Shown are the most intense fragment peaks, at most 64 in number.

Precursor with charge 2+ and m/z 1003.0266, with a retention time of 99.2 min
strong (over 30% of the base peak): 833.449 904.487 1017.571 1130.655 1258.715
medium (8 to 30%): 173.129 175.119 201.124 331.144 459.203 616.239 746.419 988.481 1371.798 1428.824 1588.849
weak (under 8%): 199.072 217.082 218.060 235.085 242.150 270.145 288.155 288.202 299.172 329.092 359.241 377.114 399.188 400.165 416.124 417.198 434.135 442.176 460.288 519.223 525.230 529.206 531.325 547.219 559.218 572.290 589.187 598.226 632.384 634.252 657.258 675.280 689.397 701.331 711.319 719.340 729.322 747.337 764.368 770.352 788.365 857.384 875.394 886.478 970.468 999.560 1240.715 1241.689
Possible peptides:
1. SLSEC(+57.02)GLQLIASGGTATALR [99%]
Modified residues: carbamidomethylation on C5 | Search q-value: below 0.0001 | Source protein: Bifunctional purine biosynthesis protein ATIC (A0A8R2HNV9) | Location: 24-43 | Protein's organism: Bombyx mori | Observed mass: 2004.039 Da | Residues whose order the peaks leave open: S1-L2, G14-T15
Explained peaks:
y1: 175.119
y2: 288.202
y3: 359.241
y4: 460.288
y5: 531.325
y7: 689.397
y8: 746.419
y9: 833.449
y10: 904.487
y11: 1017.571
y12: 1130.655
y13: 1258.715
y14: 1371.798
y15: 1428.824
y16: 1588.849
b2: 201.124
b3: 288.155
b4: 417.198
b6: 634.252
b7: 747.337
b8: 875.394
b9: 988.481
y10-H2O: 886.478
y11-H2O: 999.560
y13-H2O: 1240.715
y13-NH3: 1241.689
b3-H2O: 270.145
b4-H2O: 399.188
b5-H2O: 559.218
b6-H2O: 616.239
b7-H2O: 729.322
b8-H2O: 857.384
b9-H2O: 970.468
a2: 173.129
a7: 719.340
internal SE-H2O: 199.072
internal SE: 217.082
internal C(+57.02)G: 218.060
internal LQ: 242.150
internal GLQ: 299.172
internal C(+57.02)GL: 331.144
internal SEC(+57.02): 377.114
internal SEC(+57.02)G: 434.135
internal C(+57.02)GLQ: 459.203

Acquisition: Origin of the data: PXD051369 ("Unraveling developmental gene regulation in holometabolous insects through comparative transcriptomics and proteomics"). The material is from Bombyx mori. Experimental condition: material: whole animal; time: pupa, day 3 post-pupation; stage: pupa. Digested with trypsin. Mass spectrometer Orbitrap Exploris 480, fragmentation HCD.